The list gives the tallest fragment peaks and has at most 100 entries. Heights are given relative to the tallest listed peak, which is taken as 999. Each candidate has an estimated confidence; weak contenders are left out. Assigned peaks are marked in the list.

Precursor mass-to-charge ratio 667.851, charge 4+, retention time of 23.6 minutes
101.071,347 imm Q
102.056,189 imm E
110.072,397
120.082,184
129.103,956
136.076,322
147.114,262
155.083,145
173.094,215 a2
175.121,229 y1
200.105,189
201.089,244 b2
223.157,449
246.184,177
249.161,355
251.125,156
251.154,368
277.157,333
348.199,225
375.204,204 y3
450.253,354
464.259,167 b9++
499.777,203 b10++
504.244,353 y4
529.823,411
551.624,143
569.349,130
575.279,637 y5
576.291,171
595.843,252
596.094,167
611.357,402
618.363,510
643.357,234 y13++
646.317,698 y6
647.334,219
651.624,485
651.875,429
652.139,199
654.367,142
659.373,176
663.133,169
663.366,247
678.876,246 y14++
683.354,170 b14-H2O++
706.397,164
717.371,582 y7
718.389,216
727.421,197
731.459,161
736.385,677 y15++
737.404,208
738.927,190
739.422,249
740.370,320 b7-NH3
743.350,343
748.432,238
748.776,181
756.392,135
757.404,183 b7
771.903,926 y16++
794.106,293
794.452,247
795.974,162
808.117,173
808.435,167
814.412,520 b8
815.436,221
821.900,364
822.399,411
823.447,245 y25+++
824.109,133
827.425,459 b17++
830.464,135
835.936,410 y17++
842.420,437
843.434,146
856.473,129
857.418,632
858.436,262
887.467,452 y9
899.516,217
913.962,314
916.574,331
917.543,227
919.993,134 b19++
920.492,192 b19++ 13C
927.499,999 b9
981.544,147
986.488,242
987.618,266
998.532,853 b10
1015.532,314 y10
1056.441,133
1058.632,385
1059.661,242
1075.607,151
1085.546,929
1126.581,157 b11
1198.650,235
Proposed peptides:
  AEALRSEGLAQADAAKAQGLAAAEAER - 0.99
Chemical formula: C110H186N36O41
Calculated mass: 2667.3576 Da
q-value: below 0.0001
Protein match: Flotillin, C-terminal domain protein (DEACI_0823, A0A8S0WWC2)
Protein positions: 348-374

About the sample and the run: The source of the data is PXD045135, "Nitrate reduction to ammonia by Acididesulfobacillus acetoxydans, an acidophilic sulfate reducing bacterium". The sample is from Acididesulfobacillus acetoxydans. Conditions of this sample: strain: DSM 29876; material: cells; medium: anoxic basal medium with glycerol and yeast extract; time: mid-exponential phase; treatment: nitrate as electron acceptor (20 mM nitrate). Digestion of the proteins employed trypsin. Fragmentation: HCD; instrument: Orbitrap Exploris 480.